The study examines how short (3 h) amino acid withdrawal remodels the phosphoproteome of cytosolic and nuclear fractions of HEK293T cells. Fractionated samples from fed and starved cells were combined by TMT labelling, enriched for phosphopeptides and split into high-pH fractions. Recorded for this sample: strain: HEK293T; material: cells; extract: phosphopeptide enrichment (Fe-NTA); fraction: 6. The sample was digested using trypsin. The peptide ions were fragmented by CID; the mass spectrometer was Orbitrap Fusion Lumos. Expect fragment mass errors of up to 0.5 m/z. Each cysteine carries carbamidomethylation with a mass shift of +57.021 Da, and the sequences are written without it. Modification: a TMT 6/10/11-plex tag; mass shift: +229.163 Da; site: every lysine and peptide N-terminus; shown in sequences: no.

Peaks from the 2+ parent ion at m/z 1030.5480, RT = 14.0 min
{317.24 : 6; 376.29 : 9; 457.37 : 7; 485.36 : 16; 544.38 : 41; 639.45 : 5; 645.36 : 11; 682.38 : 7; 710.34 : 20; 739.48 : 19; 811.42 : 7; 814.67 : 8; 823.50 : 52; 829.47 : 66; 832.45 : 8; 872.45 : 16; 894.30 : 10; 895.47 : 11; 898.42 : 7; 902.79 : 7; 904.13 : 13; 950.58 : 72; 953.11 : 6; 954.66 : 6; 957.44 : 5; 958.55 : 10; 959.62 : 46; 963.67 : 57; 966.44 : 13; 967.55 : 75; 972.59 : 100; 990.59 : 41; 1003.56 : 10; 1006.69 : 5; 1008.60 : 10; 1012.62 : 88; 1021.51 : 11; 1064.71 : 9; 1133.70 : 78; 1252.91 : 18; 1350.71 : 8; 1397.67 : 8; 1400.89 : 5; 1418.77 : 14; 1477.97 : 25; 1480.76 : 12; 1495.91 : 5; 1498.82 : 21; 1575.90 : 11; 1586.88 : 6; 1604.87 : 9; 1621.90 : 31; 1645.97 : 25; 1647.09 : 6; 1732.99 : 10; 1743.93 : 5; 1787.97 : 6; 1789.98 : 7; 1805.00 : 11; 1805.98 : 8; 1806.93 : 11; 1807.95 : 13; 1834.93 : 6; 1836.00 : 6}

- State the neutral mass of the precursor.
  2059.081 Da, calculated as (m/z − 1.00728) × 2.

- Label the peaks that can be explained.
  [(317.24, "b1"), (376.29, "y1"), (457.37, "a3"), (485.36, "b3"), (544.38, "y3"), (639.45, "b5"), (645.36, "y4"), (682.38, "a6"), (710.34, "b6"), (739.48, "y13-98(2+)"), (811.42, "y6-18"), (823.50, "y15-98(2+)"), (829.47, "y6"), (872.45, "y15(2+)"), (898.42, "y7-98"), (1021.51, "prec-18(2+)"), (1064.71, "b9"), (1133.70, "b10-98"), (1252.91, "y10-98"), (1350.71, "y10"), (1397.67, "b12-18"), (1418.77, "b13-98"), (1477.97, "y13-98"), (1498.82, "b13-18"), (1575.90, "y13"), (1586.88, "b15-98"), (1645.97, "y15-98"), (1647.09, "y15-98+i"), (1743.93, "y15")]

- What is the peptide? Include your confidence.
  SPAPGAPTRS(ph)PSTPAK - 0.98